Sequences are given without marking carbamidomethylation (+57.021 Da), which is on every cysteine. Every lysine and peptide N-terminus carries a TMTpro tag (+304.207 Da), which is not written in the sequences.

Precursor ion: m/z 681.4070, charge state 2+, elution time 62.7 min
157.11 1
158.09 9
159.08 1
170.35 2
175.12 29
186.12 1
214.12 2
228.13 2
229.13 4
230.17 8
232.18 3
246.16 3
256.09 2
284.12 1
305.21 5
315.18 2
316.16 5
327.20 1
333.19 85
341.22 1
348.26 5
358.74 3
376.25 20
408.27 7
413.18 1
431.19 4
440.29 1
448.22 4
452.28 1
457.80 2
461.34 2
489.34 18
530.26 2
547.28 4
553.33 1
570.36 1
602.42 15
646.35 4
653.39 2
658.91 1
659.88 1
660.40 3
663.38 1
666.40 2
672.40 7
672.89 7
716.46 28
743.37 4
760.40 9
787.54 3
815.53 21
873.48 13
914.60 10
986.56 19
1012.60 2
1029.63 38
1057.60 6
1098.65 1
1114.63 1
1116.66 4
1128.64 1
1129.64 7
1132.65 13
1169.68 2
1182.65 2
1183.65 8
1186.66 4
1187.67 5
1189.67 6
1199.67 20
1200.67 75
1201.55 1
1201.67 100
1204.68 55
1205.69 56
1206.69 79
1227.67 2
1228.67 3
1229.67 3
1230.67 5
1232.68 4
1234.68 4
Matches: {"ALLNVVDSAR": "99%"}
Molecular formula: C53[13C]7H105N15[15N]2O18; Intensity explained: 44%; Backbone bonds with an ion: 9 of 9; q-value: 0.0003; Organism: Mus musculus; Residues the ladder does not order: none
Fragment assignments: 333.19 is y3, 1029.63 is b7, 175.12 is y1, 716.46 is b4, 815.53 is b5, 376.25 is b1, 986.56 is y9, 489.34 is b2, 602.42 is b3, 873.48 is y8, 914.60 is b6, 760.40 is y7, 158.09 is y1-NH3, 672.89 is parent-NH3^2, 672.40 is parent-H2O^2, 348.26 is a1, 305.21 is intact tag, 316.16 is y3-NH3, 229.13 is y2-NH3, 646.35 is y6, 431.19 is y4-NH3, 1116.66 is b8, 448.22 is y4, 743.37 is y7-NH3, 547.28 is y5, 246.16 is y2, 787.54 is a5, 1169.68 is b9-H2O, 1012.60 is b7-NH3, 315.18 is y3-H2O, 461.34 is a2, 228.13 is internal LN, 214.12 is internal NV, 530.26 is y5-NH3, 186.12 is internal NV-CO, 157.11 is y1-H2O, 341.22 is internal LLN, 327.20 is internal LNV, 440.29 is internal LLNV, 1098.65 is b8-H2O, 159.08 is internal SA

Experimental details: The analysed material came from Mus musculus. Digestion enzyme: trypsin. The data were collected using HCD fragmentation.